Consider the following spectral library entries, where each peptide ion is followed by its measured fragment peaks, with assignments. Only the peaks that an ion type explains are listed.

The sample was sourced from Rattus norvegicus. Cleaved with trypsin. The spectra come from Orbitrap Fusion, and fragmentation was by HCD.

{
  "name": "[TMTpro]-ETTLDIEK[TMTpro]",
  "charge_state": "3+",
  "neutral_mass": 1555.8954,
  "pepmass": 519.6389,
  "mass": [305.214, 375.222, 451.320, 562.351, 580.362, 636.353, 693.445, 808.472, 864.462, 921.555],
  "RelativeIntensity": [50, 18, 100, 16, 61, 10, 37, 40, 11, 10],
  "assignment": ["tag ion", "y(7)(3+)", "y(1)", "y(2)-18", "y(2)", "b(3)", "y(3)", "y(4)", "b(5)", "y(5)"]
}
Confidence: very high, 99%

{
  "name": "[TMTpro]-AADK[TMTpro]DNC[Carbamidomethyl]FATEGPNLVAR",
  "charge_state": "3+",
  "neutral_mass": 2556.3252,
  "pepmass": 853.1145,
  "mass": [175.119, 229.130, 246.156, 305.215, 325.187, 348.257, 376.252, 447.289, 555.326, 562.316, 612.348, 669.404, 726.426, 765.896, 801.416, 801.917, 855.468, 956.515, 998.515, 1027.551, 1050.518, 1174.618, 1334.656, 1448.695, 1563.722],
  "RelativeIntensity": [68, 9, 23, 72, 13, 34, 37, 15, 32, 39, 16, 26, 100, 19, 11, 17, 15, 35, 18, 27, 11, 19, 13, 38, 9],
  "assignment": ["y(1)", "y(2)-17", "y(2)", "tag ion", "int(PNL)", "a(1)", "b(1)", "b(2)", "b(5)(2+)", "b(3)", "b(6)(2+)", "y(6)", "y(7)", "b(8)(2+)", "b(9)(2+)", "b(9)(2+) 13C", "y(8)", "y(9)", "y(15)(2+)", "y(10)", "b(14)(2+)", "y(11)", "y(12)", "y(13)", "y(14)"]
}
Confidence: very high, 99%